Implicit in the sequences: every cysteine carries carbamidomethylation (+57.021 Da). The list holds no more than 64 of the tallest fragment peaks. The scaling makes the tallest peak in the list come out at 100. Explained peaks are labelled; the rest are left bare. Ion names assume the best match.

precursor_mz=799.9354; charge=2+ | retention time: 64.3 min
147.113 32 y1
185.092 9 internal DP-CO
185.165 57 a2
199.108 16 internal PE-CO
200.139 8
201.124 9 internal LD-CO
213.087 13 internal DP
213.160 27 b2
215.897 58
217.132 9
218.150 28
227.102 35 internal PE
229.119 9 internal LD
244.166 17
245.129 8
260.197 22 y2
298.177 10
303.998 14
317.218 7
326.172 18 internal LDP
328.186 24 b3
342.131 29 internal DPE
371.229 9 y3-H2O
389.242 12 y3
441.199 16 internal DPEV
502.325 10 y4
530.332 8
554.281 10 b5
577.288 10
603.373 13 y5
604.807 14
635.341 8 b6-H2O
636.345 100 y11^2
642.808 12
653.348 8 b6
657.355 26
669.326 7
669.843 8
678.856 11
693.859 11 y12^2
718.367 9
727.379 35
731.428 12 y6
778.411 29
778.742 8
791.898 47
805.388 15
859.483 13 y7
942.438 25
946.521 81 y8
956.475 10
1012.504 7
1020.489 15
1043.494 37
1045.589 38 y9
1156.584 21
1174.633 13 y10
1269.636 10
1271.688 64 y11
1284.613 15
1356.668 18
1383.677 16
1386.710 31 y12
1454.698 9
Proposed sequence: VLDPEVSQQTIELK
Assignment confidence: 0.99
Modifications: none | Chemical formula: C70H119N17O25 | Theoretical neutral mass: 1597.8563 Da | Precursor error: -0.0 ppm | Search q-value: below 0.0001 | Measured neutral mass: 1597.856 Da

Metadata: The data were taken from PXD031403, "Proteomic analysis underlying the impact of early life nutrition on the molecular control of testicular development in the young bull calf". The sample is from Bos taurus. Experimental condition: material: testes parenchyma. The proteins had been digested by trypsin. Peptides were fragmented with HCD and the spectra were recorded on Q Exactive.